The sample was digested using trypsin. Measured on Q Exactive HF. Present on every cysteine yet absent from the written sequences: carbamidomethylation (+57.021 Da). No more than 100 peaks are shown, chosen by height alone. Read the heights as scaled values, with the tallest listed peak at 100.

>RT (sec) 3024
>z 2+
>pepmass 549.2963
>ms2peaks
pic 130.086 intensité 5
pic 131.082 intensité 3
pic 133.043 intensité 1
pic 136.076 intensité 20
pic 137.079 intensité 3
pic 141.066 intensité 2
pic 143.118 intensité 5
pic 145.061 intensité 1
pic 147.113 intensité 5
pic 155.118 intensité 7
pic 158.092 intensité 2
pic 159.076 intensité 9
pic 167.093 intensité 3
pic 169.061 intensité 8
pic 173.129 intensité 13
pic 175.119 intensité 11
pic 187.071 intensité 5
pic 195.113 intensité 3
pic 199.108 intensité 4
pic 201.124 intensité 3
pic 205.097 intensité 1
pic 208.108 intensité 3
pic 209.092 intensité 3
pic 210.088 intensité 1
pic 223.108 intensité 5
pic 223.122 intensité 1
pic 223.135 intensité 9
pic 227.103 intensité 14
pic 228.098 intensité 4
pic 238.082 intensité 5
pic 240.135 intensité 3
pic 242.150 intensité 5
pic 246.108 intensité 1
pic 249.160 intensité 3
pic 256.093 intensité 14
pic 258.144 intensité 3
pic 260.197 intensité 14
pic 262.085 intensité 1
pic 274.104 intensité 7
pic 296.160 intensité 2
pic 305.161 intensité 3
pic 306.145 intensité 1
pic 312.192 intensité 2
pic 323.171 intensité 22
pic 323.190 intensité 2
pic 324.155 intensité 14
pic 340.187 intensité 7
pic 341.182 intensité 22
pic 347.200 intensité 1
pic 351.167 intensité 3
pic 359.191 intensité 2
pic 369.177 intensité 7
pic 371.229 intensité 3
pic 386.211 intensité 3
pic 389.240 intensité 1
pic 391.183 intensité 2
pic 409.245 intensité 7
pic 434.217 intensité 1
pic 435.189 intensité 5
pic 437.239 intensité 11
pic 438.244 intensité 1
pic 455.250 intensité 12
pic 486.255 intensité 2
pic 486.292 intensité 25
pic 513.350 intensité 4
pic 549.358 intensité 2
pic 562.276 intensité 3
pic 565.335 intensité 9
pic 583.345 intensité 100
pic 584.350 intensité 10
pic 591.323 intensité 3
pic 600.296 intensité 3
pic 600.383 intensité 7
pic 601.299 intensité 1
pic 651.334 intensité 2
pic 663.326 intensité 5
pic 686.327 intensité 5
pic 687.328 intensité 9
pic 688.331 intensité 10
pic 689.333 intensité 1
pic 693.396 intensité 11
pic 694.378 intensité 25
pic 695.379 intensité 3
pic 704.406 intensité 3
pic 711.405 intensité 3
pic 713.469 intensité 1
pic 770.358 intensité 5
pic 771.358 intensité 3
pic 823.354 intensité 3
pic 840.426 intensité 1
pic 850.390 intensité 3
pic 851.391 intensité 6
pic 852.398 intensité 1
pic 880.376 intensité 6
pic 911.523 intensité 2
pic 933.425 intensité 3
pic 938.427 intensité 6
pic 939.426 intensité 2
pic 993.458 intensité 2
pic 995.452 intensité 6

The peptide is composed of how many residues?
10 residues in total.

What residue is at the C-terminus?
Lysine, written K.

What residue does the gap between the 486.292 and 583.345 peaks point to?
The match is proline (P): gap 97.053, residue mass 97.053.

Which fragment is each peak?
583.345 = y5, 694.378 = y6-NH3, 486.292 = y4, 323.171 = internal QPP, 227.103 = internal PE, 256.093 = b3-H2O, 260.197 = y2, 324.155 = internal PPE, 173.129 = internal SI-CO, 437.239 = internal PPEI, 693.396 = y6-H2O, 584.350 = y5+i, 159.076 = a2, 565.335 = y5-H2O, 169.061 = b2-H2O, 369.177 = b4-H2O, 274.104 = b3, 340.187 = internal PEI, 147.113 = y1, 242.150 = internal IQ, 130.086 = y1-NH3, 187.071 = b2, 199.108 = internal PE-CO, 201.124 = internal SI, 711.405 = y6, 240.135 = internal GSI-H2O, 209.092 = internal PE-H2O, 371.229 = y3-H2O, 258.144 = internal GSI, 695.379 = y6-NH3+i, 195.113 = internal PP, 911.523 = y8, 246.108 = a3, 306.145 = internal PPE-H2O, 347.200 = y6-H2O²⁺, 145.061 = internal GS, 389.240 = y3, 438.244 = internal PPEI+i

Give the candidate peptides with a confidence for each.
EGSIQPPEIK, 99%

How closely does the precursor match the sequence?
Referenced to the computed m/z of 549.2955, the error is +1.5 ppm.

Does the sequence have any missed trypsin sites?
No site was missed.

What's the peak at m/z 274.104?
m/z 274.104 represents b3, namely the first 3 residues (EGS), charge 1+.